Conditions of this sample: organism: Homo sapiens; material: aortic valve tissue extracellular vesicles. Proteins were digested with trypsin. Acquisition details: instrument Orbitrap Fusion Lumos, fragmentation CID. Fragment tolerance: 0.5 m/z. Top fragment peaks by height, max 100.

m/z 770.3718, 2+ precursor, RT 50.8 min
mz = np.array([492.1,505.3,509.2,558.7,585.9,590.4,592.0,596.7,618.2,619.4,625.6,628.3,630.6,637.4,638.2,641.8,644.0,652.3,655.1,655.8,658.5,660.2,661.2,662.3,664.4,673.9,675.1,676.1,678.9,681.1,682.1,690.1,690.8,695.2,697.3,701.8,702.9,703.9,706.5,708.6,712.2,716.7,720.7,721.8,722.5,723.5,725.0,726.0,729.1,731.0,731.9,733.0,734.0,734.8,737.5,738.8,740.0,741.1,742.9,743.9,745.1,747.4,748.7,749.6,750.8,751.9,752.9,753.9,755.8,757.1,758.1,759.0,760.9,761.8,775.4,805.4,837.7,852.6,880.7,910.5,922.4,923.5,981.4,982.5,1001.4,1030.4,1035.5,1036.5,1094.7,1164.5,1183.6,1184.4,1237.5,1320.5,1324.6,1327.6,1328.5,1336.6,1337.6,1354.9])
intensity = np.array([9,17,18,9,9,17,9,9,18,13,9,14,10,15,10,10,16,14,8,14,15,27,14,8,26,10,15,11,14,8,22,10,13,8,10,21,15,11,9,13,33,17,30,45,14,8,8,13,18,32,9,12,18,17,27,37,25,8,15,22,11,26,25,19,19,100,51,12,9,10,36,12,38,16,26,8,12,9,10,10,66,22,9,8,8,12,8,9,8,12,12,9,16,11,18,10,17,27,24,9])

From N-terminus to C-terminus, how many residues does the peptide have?
The peptide is 13 residues long.

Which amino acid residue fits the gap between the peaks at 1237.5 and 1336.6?
It works out to 99.1, which fits valine (V) (residue mass 99.1).

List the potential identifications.
VIM(+31.99)ELFDNDQVGK (confidence 0.90)

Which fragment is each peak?
505.3 [b4] | 618.2 [b5] | 660.2 [y6] | 661.2 [y6 isotope] | 747.4 [b6-H2O] | 760.9 [prec-H2O^2+] | 775.4 [y7] | 922.4 [y8] | 923.5 [y8 isotope] | 1035.5 [y9] | 1164.5 [y10] | 1237.5 [b10] | 1327.6 [y11] | 1336.6 [b11] | 1337.6 [b11 isotope]

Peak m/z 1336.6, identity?
m/z 1336.6 is assigned as b11, that is, the first 11 residues (VIMELFDNDQV), charge 1+.

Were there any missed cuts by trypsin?
No site was missed.

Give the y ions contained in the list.
y6, y7, y8, y9, y10 and y11.